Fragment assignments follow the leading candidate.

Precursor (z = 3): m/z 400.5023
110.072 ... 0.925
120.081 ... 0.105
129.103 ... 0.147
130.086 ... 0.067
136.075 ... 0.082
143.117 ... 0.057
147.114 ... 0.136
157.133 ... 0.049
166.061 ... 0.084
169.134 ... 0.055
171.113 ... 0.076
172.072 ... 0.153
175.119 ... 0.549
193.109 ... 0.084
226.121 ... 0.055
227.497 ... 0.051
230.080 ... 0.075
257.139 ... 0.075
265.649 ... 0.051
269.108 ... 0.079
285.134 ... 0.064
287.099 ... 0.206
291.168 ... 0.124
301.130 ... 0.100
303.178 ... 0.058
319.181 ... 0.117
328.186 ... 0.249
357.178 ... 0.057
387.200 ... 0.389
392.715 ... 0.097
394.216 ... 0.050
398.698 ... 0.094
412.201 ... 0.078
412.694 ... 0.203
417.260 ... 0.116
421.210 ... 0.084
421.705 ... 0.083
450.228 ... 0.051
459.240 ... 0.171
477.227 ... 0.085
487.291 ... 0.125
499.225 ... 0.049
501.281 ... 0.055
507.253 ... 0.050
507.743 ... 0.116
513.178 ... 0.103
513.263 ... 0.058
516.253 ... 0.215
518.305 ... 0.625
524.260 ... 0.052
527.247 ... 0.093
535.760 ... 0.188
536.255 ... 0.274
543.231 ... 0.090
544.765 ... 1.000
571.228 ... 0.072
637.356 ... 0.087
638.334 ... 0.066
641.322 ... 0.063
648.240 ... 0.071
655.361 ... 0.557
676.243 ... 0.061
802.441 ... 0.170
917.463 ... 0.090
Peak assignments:
175.119 y1
387.200 y3
524.260 y4
269.108 b2
513.178 b4
676.243 b5
110.072 immonium H
136.075 immonium Y
ID: HMEDYHPDR (almost certain)
Modifications: none | Precursor error: +2.1 ppm | Share of listed intensity explained: 23% | Bond coverage: 5 of 8 | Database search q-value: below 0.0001 | Source protein: Rho guanine nucleotide exchange factor 7 (ARHGEF7, F1MBM9) | Taxon: Bos taurus | Precursor neutral mass: 1198.485 Da | Residues whose order the peaks leave open: H1-M2, E3-D4, P7-D8
Probable second peptide in the scan: MRPQQAPVSGK (3+), giving y1 147.114, y3 291.168, y5 487.291, b4 513.263, b5 641.322

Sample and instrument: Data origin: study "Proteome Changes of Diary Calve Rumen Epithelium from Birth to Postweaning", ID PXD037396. Origin (species): Bos taurus. Recorded for this sample: strain: Holstein; material: rumen epithelium. Protein digestion was performed with trypsin. Instrument: Q Exactive HF (fragmentation by HCD).